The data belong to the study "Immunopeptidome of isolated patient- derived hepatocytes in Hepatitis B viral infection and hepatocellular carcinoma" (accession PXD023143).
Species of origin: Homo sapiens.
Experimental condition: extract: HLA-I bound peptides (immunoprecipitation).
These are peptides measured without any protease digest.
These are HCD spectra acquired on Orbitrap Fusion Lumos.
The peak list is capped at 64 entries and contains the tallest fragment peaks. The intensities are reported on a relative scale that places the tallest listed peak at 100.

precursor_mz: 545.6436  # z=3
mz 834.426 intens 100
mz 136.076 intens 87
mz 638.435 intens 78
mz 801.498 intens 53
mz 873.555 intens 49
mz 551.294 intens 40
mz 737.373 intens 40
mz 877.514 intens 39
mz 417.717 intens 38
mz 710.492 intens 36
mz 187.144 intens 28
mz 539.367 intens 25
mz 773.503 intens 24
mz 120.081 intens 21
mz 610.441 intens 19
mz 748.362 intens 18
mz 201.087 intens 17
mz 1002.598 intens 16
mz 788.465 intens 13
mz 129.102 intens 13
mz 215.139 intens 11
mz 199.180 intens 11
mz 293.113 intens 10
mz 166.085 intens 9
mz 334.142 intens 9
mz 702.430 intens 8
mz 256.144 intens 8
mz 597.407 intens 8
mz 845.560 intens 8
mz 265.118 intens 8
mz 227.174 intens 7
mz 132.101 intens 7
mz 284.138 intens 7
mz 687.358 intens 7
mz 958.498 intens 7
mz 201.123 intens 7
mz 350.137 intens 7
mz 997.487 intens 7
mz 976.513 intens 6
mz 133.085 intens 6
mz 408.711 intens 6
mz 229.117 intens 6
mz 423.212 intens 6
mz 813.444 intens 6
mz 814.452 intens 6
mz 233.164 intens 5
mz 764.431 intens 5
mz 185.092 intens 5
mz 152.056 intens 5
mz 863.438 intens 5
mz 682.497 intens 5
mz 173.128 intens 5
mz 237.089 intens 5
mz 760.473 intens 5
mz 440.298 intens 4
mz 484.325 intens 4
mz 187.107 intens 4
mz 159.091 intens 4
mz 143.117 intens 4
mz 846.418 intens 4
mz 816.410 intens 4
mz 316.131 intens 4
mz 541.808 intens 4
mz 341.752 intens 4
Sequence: GRLLVVYPWTQRF
Confidence: 0.99
Modified residues: none; Monoisotopic mass: 1633.9093 Da; Bonds covered: 7 of 12; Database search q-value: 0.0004; Neutral mass: 1633.909 Da
Peak identities: 166.09 is y1 | 551.29 is y4 | 737.37 is y5 | 834.43 is y6 | 417.72 is y6^2 | 997.49 is y7 | 440.30 is b4 | 539.37 is b5 | 638.44 is b6 | 801.50 is b7 | 816.41 is y6-H2O | 408.71 is y6-H2O^2 | 610.44 is a6 | 773.50 is a7 | 199.18 is int. LL-CO | 227.17 is int. LL | 256.14 is int. PW-CO | 284.14 is int. PW | 120.08 is Imm-F | 136.08 is Imm-Y | 159.09 is Imm-W